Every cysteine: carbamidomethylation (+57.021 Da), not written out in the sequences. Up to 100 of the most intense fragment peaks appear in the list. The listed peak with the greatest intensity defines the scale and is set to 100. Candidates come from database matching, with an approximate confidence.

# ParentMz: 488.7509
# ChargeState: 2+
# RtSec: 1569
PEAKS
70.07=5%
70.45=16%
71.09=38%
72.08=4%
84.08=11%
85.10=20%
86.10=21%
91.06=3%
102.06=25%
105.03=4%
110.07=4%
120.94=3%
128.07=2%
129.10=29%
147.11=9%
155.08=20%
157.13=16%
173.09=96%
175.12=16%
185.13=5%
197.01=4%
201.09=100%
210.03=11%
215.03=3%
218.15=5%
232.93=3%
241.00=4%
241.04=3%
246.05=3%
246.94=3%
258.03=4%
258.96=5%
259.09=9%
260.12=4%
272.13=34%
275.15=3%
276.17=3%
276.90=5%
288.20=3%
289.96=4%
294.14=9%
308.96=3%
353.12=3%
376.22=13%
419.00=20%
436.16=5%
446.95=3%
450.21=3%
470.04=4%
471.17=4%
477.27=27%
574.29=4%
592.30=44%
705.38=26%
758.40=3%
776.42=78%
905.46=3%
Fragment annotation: y1 +K at 147.11, y2 +A at 218.15, y4 +GT at 376.22, y5 +T at 477.27, y6 +D at 592.30, y7 +L at 705.38, y8 +A at 776.42, y9 +E at 905.46, b2 +AE at 201.09, b3 +A at 272.13, y1-H2O at 129.10, y6-H2O at 574.29, a2 at 173.09, int. AL-CO at 157.13, int. AL at 185.13, int. TGT at 260.12, imm. K-NH3 at 84.08, imm. L/I at 86.10, imm. E at 102.06
Peptide call: AEALDTGTAK
Estimated probability: 99%
PTMs: none; Formula: C40H69N11O17; Calculated mass: 975.4873 Da; Mass error: -0.0 ppm; Matched intensity: 68%; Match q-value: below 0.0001

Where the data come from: Proteins were subjected to digestion with trypsin. The mass spectrometer was Q Exactive.